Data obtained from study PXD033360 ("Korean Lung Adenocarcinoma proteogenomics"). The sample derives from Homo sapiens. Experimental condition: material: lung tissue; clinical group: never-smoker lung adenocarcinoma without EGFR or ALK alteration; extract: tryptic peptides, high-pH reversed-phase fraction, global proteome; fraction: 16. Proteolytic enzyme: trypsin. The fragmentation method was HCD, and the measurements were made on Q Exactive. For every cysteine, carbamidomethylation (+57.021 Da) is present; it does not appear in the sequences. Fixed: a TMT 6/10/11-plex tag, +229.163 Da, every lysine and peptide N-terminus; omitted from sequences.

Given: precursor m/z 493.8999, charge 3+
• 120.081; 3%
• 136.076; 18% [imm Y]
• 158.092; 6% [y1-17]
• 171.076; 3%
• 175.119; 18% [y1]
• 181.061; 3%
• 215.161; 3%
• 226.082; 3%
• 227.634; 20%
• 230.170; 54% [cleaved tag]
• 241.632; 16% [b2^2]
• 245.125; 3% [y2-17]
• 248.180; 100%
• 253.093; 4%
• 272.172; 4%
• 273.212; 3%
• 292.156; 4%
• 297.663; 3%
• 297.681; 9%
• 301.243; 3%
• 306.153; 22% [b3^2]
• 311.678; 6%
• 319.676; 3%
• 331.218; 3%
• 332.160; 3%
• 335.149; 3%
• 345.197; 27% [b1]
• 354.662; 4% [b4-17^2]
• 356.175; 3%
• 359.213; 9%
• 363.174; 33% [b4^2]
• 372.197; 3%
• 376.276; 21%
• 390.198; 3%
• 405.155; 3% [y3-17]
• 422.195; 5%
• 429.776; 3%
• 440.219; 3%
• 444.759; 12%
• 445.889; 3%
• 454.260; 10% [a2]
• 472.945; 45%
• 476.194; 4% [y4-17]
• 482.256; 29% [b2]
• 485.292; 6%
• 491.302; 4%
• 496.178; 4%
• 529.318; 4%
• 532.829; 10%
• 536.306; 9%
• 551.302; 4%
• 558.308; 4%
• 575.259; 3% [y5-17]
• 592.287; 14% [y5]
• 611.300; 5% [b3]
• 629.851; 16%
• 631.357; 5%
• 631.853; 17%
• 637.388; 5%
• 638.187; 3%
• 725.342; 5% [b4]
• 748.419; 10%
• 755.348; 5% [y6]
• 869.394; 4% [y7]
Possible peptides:
* DHENYVACSR [99%]
Molecular formula: C58[13C]4H95N18[15N]O21S; Theoretical neutral mass: 1478.6775 Da; Cleavages seen: 6 of 9; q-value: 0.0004; Protein: Small G protein signaling modulator 3 (SGSM3, Q96HU1); Residues: 470-479; Protein's organism: Homo sapiens; Observed mass: 1478.678 Da